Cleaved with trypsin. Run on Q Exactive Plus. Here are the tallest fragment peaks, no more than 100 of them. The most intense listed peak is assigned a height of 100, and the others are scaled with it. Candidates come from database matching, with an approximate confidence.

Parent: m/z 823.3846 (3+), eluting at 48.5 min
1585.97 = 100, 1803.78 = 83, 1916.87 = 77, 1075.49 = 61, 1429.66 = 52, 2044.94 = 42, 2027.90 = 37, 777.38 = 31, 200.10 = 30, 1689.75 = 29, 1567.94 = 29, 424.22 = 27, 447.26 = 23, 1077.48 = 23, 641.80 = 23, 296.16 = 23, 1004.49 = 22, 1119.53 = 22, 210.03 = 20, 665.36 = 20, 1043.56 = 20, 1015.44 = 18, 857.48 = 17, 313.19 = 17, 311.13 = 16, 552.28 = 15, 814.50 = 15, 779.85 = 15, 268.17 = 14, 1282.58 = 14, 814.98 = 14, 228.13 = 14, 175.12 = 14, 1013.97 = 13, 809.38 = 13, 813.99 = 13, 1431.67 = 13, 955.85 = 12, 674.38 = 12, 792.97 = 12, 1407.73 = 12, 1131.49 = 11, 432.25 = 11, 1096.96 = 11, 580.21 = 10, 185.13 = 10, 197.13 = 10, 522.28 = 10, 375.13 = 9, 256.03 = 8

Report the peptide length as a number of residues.
20 residues.

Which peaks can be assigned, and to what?
y1 = 175.12, y3 = 432.25, y5 = 674.38, y8 = 1004.49, y9 = 1119.53, y10 = 1282.58, y10^2 = 641.80, y11 = 1429.66, y12^2 = 779.85, y13 = 1689.75, y14 = 1803.78, y15 = 1916.87, y16 = 2044.94, b3 = 296.16, b4 = 424.22, b5 = 552.28, b6 = 665.36, y16-NH3 = 2027.90, a2 = 197.13, a3 = 268.17, internal LA = 185.13, internal AQ = 200.10, internal LN = 228.13, internal LAQ = 313.19, internal NME = 375.13

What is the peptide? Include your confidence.
* (pyro)-QLAQQLNMEFYDSDQEIEKR (0.99)

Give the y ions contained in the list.
y1, y3, y5, y8, y9, y10, y11, y12, y13, y14, y15 and y16.

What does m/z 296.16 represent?
The m/z 296.16 peak is b3, meaning the first 3 residues (QLA), charge 1+.

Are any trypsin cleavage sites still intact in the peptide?
The sequence shows 1: after K19.

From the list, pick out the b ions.
b3, b4, b5 and b6.